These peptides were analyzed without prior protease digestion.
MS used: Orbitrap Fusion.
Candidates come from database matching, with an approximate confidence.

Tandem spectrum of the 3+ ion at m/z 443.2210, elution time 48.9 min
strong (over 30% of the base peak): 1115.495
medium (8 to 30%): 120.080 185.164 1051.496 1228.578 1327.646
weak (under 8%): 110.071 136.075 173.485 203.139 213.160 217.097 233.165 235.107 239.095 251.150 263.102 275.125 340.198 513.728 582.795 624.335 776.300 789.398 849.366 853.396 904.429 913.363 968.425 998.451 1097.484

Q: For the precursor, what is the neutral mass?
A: 1326.641 Da, where the mass equals 3 times (m/z − 1.00728).

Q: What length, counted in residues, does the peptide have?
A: Length: 11 residues.

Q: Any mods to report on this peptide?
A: Yes. Reportable: oxidation on M6.

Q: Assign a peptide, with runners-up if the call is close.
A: VLFDTM(ox)QHHLA
Posterior probability: 0.99

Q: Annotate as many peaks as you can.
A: 1115.495 (y9), 1228.578 (y10), 1327.646 (p), 185.164 (a2), 120.080 (immonium F), 1051.496 (y9-CH4SO), 213.160 (b2), 968.425 (y8), 853.396 (y7), 110.071 (immonium H), 1097.484 (y9-H2O), 904.429 (y8-CH4SO), 263.102 (internal FD), 340.198 (y3), 235.107 (internal FD-CO), 251.150 (internal HL), 789.398 (y7-CH4SO), 275.125 (internal HH), 203.139 (y2)

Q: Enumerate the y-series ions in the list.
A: y2, y3, y7, y8, y9 and y10.